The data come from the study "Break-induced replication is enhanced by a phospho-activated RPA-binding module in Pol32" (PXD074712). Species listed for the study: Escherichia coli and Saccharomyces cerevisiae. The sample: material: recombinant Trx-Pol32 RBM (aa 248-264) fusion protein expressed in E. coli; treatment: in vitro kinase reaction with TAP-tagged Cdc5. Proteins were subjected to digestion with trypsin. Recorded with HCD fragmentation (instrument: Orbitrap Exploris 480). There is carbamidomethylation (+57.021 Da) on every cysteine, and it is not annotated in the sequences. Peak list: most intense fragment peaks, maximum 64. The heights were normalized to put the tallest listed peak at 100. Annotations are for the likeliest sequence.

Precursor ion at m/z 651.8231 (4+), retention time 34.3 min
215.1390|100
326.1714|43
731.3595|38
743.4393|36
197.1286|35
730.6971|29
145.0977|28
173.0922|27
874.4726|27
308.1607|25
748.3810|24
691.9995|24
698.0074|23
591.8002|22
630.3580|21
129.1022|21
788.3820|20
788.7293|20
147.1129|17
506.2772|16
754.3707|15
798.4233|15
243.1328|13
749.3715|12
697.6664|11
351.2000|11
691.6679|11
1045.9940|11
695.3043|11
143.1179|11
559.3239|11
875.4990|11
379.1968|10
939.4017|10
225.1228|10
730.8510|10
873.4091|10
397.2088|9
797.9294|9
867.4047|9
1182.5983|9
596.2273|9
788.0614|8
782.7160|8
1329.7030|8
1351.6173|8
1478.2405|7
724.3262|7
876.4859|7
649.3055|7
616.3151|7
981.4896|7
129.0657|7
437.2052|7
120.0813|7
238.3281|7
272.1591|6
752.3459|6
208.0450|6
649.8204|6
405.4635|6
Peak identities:
mz,ion
129.07,internal AG
129.10,y1-H2O
145.10,internal TA-CO
147.11,y1
173.09,internal TA
215.14,a2
225.12,b2-H2O
243.13,b2
272.16,internal TAV
326.17,b3-H2O
397.21,b4-H2O
506.28,y9++
559.32,y5
591.80,y11++
616.32,y17+++
630.36,y6
697.67,y19+++
698.01,y19+++ M+1
730.70,y20+++
731.36,b14-H2O++
743.44,y7
748.38,y14++
754.37,y21+++
788.06,y22+++
788.38,b15-H2O++
797.93,y15++
874.47,y8
981.49,y18++
1045.99,y19++
1182.60,y11
Top hit: EITAVEDDHVVVDGNHMLAGQNLK, 0.99
Modified residues: none | Chemical formula: C110H178N32O39S | Monoisotopic mass: 2603.2650 Da | Precursor mass error: -0.6 ppm | Explained intensity: 65% | Source protein: FKBP-type peptidyl-prolyl cis-trans isomerase SlyD (slyD, P0A9L1) | Residues: 108-131 | Species: Escherichia coli | Neutral mass: 2603.263 Da | Termini: one end was not made by the enzyme